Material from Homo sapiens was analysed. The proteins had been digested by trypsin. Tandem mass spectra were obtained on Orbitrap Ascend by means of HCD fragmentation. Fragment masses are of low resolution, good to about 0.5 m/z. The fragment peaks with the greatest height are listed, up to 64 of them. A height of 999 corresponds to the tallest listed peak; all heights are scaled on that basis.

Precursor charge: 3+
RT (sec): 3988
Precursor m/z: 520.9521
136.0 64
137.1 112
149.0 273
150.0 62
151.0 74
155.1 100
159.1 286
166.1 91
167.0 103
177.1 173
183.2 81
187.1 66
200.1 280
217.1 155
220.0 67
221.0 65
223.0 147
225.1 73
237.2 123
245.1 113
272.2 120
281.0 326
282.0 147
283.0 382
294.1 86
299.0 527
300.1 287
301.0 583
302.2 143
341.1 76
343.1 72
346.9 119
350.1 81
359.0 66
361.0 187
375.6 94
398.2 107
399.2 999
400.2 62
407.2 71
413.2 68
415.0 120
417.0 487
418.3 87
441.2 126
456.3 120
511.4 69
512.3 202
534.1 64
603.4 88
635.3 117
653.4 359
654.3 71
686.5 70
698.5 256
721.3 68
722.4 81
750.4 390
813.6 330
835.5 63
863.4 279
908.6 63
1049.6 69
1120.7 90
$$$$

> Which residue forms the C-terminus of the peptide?
K = lysine.

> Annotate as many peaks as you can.
| m/z | ion |
|---|---|
| 155.1 | y1 |
| 302.2 | y2 |
| 399.2 | y3 |
| 200.1 | y3++ |
| 512.3 | y4 |
| 698.5 | y5 |
| 908.6 | y7 |
| 1120.7 | y9 |
| 441.2 | b4 |
| 653.4 | b6 |
| 750.4 | b7 |
| 375.6 | b7++ |
| 863.4 | b8 |
| 1049.6 | b9 |
| 137.1 | y1-H2O |
| 187.1 | b2-H2O |
| 635.3 | b6-H2O |
| 177.1 | a2 |
| 159.1 | imm. W |
| 400.2 | y3 13C |
| 654.3 | b6 13C |

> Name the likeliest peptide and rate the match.
- GFVHPDPLWIPFK[+8.0142]	0.99

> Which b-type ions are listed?
b4, b6, b7, b8 and b9.

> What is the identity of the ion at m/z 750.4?
The peak at m/z 750.4 is assigned to b7, which represents the first 7 residues (GFVHPDP), charge 1+.

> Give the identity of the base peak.
What appears at m/z 399.2 is y3, namely the last 3 residues (PFK), charge 1+.